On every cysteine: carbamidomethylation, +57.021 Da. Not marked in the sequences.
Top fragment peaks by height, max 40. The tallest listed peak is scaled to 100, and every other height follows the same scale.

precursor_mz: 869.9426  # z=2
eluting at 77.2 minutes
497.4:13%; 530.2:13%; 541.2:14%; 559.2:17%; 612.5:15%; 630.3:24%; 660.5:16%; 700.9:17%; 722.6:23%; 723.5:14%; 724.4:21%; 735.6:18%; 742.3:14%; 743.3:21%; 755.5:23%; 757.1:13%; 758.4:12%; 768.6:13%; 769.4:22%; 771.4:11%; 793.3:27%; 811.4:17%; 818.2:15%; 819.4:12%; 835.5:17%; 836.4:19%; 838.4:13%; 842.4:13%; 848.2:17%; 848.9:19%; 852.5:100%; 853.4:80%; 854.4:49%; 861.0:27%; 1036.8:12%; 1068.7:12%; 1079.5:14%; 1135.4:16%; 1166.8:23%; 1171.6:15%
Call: KAQEFTLQYGVDRPS (90%)
Modified residues: none; Calculated monoisotopic mass: 1737.8686 Da; Bonds covered: 4 of 14; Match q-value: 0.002; Protein match: E2 ubiquitin-conjugating enzyme (UBE2L6, A0A8P0T0M8); Position in protein: 158-172; Taxon: Canis lupus; Residues the ladder does not order: K1-F5, T6-L7, G10-S15
Labelled peaks: y6 630.3, y7 793.3, b7 818.2, precursor-H2O^2+ 861.0, y10 1135.4

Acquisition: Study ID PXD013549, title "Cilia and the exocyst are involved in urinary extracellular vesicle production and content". Sample: Canis lupus familiaris. Recorded for this sample: strain: MDCK; material: extracellular vesicles from conditioned medium; medium: MEM with 5% exosome-depleted FBS; extract: ultracentrifugation pellet, tryptic digest. Proteins were cut into peptides with trypsin. Acquired on LTQ Orbitrap Elite. Expect fragment mass errors of up to 0.5 m/z.